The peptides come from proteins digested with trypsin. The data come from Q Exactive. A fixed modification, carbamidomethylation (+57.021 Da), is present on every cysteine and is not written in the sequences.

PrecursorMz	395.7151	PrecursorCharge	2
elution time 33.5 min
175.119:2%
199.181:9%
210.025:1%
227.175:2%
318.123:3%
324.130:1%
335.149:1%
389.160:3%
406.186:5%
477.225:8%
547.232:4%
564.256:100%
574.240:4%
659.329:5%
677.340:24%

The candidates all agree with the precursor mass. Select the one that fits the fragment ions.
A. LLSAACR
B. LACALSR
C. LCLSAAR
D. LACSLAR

Answer: A
Ion matches (b and y): 7 for A, 2 for B, 2 for C and 2 for D.

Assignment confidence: almost certain
Annotation: y(5) 564.256 | y(6) 677.340 | a(2) 199.181 | y(4) 477.225 | y(6)-H2O 659.329 | y(3) 406.186 | y(5)-NH3 547.232 | y(2)-NH3 318.123 | y(3)-NH3 389.160 | b(2) 227.175 | y(1) 175.119 | y(2) 335.149